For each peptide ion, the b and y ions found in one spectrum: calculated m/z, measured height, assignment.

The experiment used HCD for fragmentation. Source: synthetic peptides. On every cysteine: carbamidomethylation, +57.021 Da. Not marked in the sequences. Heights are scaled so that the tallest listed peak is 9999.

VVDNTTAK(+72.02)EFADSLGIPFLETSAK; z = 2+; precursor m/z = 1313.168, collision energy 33
147.113   234 <y1>
199.144   318 <b2>
218.150   284 <y2>
305.182   567 <y3>
314.171   215 <b3>
406.230   1689 <y4>
428.214   215 <b4>
529.262   360 <b5>
535.272   1293 <y5>
630.309   107 <b6>
648.356   922 <y6>
701.346   197 <b7>
795.425   311 <y7>
867.433   50 <b16 2+>
892.477   9999 <y8>
901.463   254 <b8>
1005.562   544 <y9>
1030.505   179 <b9>
1062.583   1717 <y10>
1099.565   35 <y20 2+>
1175.667   473 <y11>
1177.573   50 <b10>
1248.611   33 <b11>
1262.699   812 <y12>
1377.726   522 <y13>
1448.763   594 <y14>
1595.832   527 <y15>
1724.874   360 <y16>
1924.990   139 <y17>
1996.027   82 <y18>

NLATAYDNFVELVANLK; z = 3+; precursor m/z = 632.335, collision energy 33
147.113   3266 <y1>
228.134   9999 <b2>
260.197   1811 <y2>
299.171   2605 <b3>
374.240   1391 <y3>
445.277   3247 <y4>
544.345   2995 <y5>
657.429   1731 <y6>
748.393   1539 <y13 2+>
749.346   1203 <b7>
786.472   4948 <y7>
885.540   1848 <y8>

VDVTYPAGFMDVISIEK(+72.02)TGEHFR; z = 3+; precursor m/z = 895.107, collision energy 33
175.119   2939 <y1>
215.103   3032 <b2>
314.171   1409 <b3>
322.187   831 <y2>
415.219   1445 <b4>
459.246   1283 <y3>
578.282   310 <b5>
588.289   298 <y4>
645.310   1582 <y5>
746.358   2152 <y6>
867.430   328 <y14 2+>
946.474   2324 <y7>
969.475   482 <y16 2+>
969.482   482 <b17 2+>
1053.520   2790 <y18 2+>
1075.517   4523 <y8>
1135.052   616 <y19 2+>
1188.601   2293 <y9>
1275.633   9999 <y10>
1388.717   5336 <y11>
1487.785   1949 <y12>
1602.812   2071 <y13>
1733.853   1252 <y14>

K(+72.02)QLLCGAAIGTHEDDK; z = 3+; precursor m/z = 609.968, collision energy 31
147.113   1980 <y1>
189.087   32 <y3 2+>
262.140   5580 <y2>
278.179   50 <b4 2+>
322.138   272 <y5 2+>
329.182   7441 <b2>
358.194   18 <b5 2+>
372.662   236 <y6 2+>
377.167   726 <y3>
386.705   578 <b6 2+>
401.172   1233 <y7 2+>
442.266   4292 <b3>
457.714   618 <y8 2+>
457.742   41 <b8 2+>
493.233   760 <y9 2+>
506.209   1671 <y4>
528.751   129 <y10 2+>
555.350   957 <b4>
557.262   1044 <y11 2+>
643.268   2040 <y5>
661.848   100 <b12 2+>
715.381   13 <b5>
744.316   1377 <y6>
772.402   576 <b6>
783.883   347 <b14 2+>
801.337   9999 <y7>
843.439   103 <b7>
914.421   4816 <y8>
914.476   47 <b8>
985.458   2881 <y9>
1056.496   636 <y10>
1084.582   132 <b10>
1113.517   2444 <y11>

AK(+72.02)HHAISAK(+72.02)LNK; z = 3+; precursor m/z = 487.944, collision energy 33
147.113   2561 <y1>
261.156   6601 <y2>
272.160   3088 <b2>
273.643   4638 <b4 2+>
309.161   7660 <b5 2+>
365.703   866 <b6 2+>
374.240   3889 <y3>
409.219   6386 <b3>
444.738   1034 <b8 2+>
527.306   1848 <y9 2+>
544.796   2226 <b9 2+>
546.278   5912 <b4>
574.356   3542 <y4>
595.836   2663 <y10 2+>
617.315   8105 <b5>
645.393   2895 <y5>
695.894   1260 <y11 2+>
730.399   2007 <b6>
732.425   9999 <y6>
817.432   1639 <b7>
845.509   2235 <y7>
888.469   1378 <b8>
916.546   2600 <y8>
1053.605   1268 <y9>
1088.585   796 <b9>

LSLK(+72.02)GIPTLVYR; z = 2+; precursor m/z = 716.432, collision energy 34
175.119   835 <y1>
201.123   718 <b2>
314.207   994 <b3>
338.182   369 <y2>
374.721   152 <y6 2+>
437.251   317 <y3>
514.324   135 <b4>
571.345   308 <b5>
651.382   281 <y5>
748.435   9999 <y6>
861.519   842 <y7>
918.541   7963 <y8>
1118.657   2558 <y9>
1231.741   628 <y10>
1318.773   221 <y11>

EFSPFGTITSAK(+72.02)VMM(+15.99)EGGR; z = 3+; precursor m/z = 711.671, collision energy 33
175.119   2925 <y1>
232.140   916 <y2>
277.118   2136 <b2>
283.124   455 <y5 2+>
289.162   2759 <y3>
348.644   1136 <y6 2+>
364.150   494 <b3>
398.178   558 <y7 2+>
418.204   2612 <y4>
498.236   474 <y8 2+>
565.240   4594 <y5>
665.293   336 <b6>
696.280   9999 <y6>
766.341   926 <b7>
795.349   9037 <y7>
995.465   4414 <y8>
1002.482   1483 <y18 2+>
1066.502   2057 <y9>
1067.504   2719 <b10>
1153.534   2450 <y10>
1254.582   2605 <y11>
1367.666   753 <y12>
1525.735   569 <y14>

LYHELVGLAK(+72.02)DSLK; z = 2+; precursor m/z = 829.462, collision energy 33
147.113   1601 <y1>
260.197   732 <y2>
277.155   191 <b2>
347.229   2392 <y3>
414.214   6591 <b3>
462.256   2065 <y4>
463.261   298 <b8 2+>
543.256   5986 <b4>
656.340   3332 <b5>
656.351   3332 <b11 2+>
662.372   2076 <y5>
691.388   5703 <y12 2+>
733.409   3017 <y6>
755.409   2217 <b6>
756.409   711 <b13 2+>
772.920   633 <y13 2+>
812.430   1095 <b7>
846.493   1194 <y7>
903.515   9999 <y8>
925.514   765 <b8>
996.551   975 <b9>
1002.583   6010 <y9>
1115.667   6640 <y10>
1244.710   5356 <y11>
1311.694   170 <b11>
1381.769   1363 <y12>
1398.726   354 <b12>

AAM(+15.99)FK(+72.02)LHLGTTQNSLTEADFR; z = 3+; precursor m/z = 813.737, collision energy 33
143.081   1012 <b2>
175.119   1942 <y1>
290.117   2248 <b3>
322.187   9999 <y2>
369.674   136 <y6 2+>
437.185   315 <b4>
437.214   556 <y3>
444.226   182 <b7 2+>
508.251   1848 <y4>
579.802   161 <b10 2+>
637.294   2876 <y5>
637.301   2876 <b5>
694.356   190 <b12 2+>
720.342   351 <y13 2+>
738.342   7865 <y6>
750.385   359 <b6>
776.884   221 <y14 2+>
794.893   165 <b14 2+>
845.413   1208 <y15 2+>
851.426   3547 <y7>
851.435   3547 <b15 2+>
887.444   710 <b7>
901.955   383 <y16 2+>
901.959   383 <b16 2+>
938.458   3859 <y8>
1000.528   759 <b8>
1001.999   319 <b18 2+>
1002.013   319 <y17 2+>
1052.501   3974 <y9>
1057.550   360 <b9>
1075.547   732 <y18 2+>
1149.065   206 <y19 2+>
1158.598   311 <b10>
1180.559   1019 <y10>
1259.645   297 <b11>
1281.607   439 <y11>
1382.655   376 <y12>
1387.704   330 <b12>
1439.676   1811 <y13>
1552.760   897 <y14>
1689.819   173 <y15>

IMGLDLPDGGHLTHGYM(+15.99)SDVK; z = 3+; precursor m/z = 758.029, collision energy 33
147.113   1626 <y1>
245.132   2795 <b2>
246.181   3098 <y2>
302.153   4670 <b3>
361.208   319 <y3>
415.237   225 <b4>
448.240   731 <y4>
530.264   1368 <b5>
595.276   431 <y5>
643.348   83 <b6>
652.309   213 <y11 2+>
680.819   152 <y12 2+>
709.330   2182 <y13 2+>
757.875   315 <b15 2+>
766.844   668 <y14 2+>
815.360   9999 <y7>
815.370   9999 <y15 2+>
871.912   2597 <y16 2+>
929.425   2046 <y17 2+>
952.419   1413 <y8>
985.967   349 <y18 2+>
1014.478   2898 <y19 2+>
1053.467   1728 <y9>
1079.998   763 <y20 2+>
1106.530   117 <b11>
1166.551   798 <y10>
1303.610   272 <y11>
1360.631   230 <y12>
1417.653   494 <y13>
1532.680   359 <y14>
1629.733   1256 <y15>

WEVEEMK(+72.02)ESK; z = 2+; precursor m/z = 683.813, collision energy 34
147.113   1000 <y1>
234.145   2130 <y2>
316.129   7280 <b2>
363.187   1665 <y3>
415.198   630 <b3>
544.240   234 <b4>
563.304   3291 <y4>
567.245   1869 <b8 2+>
694.344   3676 <y5>
823.387   3689 <y6>
952.429   6445 <y7>
1051.498   9999 <y8>
1180.540   3523 <y9>